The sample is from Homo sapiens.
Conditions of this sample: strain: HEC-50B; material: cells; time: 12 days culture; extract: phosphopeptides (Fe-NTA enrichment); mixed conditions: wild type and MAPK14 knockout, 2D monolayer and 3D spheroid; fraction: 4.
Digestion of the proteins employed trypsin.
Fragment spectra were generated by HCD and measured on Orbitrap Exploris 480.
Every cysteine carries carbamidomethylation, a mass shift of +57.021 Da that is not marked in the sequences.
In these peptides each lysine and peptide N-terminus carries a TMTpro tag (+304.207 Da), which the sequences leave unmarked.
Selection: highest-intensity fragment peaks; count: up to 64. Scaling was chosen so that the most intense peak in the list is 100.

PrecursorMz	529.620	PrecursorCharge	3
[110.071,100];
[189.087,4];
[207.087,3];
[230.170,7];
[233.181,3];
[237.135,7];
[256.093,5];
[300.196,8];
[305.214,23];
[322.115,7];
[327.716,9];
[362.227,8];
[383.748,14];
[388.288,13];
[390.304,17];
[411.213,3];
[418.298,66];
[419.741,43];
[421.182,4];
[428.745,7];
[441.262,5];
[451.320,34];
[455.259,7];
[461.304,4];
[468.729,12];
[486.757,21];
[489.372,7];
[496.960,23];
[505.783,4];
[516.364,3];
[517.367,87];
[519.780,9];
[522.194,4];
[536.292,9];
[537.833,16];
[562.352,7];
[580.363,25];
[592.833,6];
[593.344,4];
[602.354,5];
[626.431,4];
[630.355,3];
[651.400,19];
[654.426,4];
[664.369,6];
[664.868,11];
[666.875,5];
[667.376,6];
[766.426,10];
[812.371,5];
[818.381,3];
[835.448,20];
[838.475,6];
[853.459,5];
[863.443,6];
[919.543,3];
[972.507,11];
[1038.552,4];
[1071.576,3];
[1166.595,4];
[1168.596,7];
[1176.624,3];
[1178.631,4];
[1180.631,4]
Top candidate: IVHS[+79.9663]DAEK
Match confidence: 0.99
PTMs: phosphorylation on S4; Formula: C54[13C]14H114N13[15N]4O23P; Theoretical neutral mass: 1585.8362 Da; Explained intensity: 75%; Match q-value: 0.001; Protein match: Pinin (PNN, Q9H307); Location: 344-351
Identified fragments:
[110.071,100] [immonium H];
[189.087,4] [?];
[207.087,3] [?];
[230.170,7] [?];
[233.181,3] [?];
[237.135,7] [VH internal];
[256.093,5] [?];
[300.196,8] [?];
[305.214,23] [whole tag];
[322.115,7] [?];
[327.716,9] [b3^2];
[362.227,8] [b4-98^2];
[383.748,14] [?];
[388.288,13] [?];
[390.304,17] [a1];
[411.213,3] [b4^2];
[418.298,66] [b1];
[419.741,43] [b5-98^2];
[421.182,4] [?];
[428.745,7] [?];
[441.262,5] [?];
[451.320,34] [y1];
[455.259,7] [b6-98^2];
[461.304,4] [?];
[468.729,12] [b5^2];
[486.757,21] [y6-98^2];
[489.372,7] [a2];
[496.960,23] [parent-98^3];
[505.783,4] [?];
[516.364,3] [?];
[517.367,87] [b2];
[519.780,9] [b7-98^2];
[522.194,4] [?];
[536.292,9] [y7-98^2];
[537.833,16] [?];
[562.352,7] [y2-18];
[580.363,25] [y2];
[592.833,6] [?];
[593.344,4] [?];
[602.354,5] [?];
[626.431,4] [a3];
[630.355,3] [?];
[651.400,19] [y3];
[654.426,4] [b3];
[664.369,6] [?];
[664.868,11] [?];
[666.875,5] [?];
[667.376,6] [?];
[766.426,10] [y4];
[812.371,5] [?];
[818.381,3] [?];
[835.448,20] [y5-98];
[838.475,6] [b5-98];
[853.459,5] [?];
[863.443,6] [?];
[919.543,3] [?];
[972.507,11] [y6-98];
[1038.552,4] [b7-98];
[1071.576,3] [y7-98];
[1166.595,4] [?];
[1168.596,7] [?];
[1176.624,3] [?];
[1178.631,4] [?];
[1180.631,4] [?]